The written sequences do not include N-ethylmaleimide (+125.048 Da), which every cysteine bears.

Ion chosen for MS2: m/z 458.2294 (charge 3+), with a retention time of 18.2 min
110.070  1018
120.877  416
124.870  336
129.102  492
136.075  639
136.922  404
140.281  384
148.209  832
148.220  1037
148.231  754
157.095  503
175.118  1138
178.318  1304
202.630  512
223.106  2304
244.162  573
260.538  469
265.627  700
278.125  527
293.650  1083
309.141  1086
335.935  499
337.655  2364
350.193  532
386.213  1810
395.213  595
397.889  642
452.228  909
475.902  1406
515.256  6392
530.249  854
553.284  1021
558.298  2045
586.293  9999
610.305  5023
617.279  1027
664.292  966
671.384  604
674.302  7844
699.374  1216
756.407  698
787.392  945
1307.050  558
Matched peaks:
175.118 → y1
530.249 → y4
265.627 → y4^2
617.279 → y5
309.141 → y5^2
674.302 → y6
337.655 → y6^2
787.392 → y7
386.213 → b4
515.256 → b5
586.293 → b6
293.650 → b6^2
699.374 → b7
350.193 → b7^2
756.407 → b8
395.213 → y3-64
553.284 → y5-64
610.305 → y6-64
558.298 → a6
671.384 → a7
452.228 → p-18^3
110.070 → imm. H
Top hit: RSAAEALGSAM[+15.9949]HR (secure)
PTMs: oxidation on M11
Molecular formula: C54H93N21O19S
Precursor mass error: -1.0 ppm
Intensity explained: 76%
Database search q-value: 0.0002
Measured neutral mass: 1371.666 Da

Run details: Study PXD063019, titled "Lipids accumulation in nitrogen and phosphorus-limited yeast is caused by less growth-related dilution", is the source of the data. The study covers Yarrowia lipolytica and Rhodotorula toruloides. Recorded for this sample: strain: IFO0880; material: cells; method: label-free data-dependent acquisition, Orbitrap Fusion Lumos. Protease used: trypsin. The fragmentation method was HCD.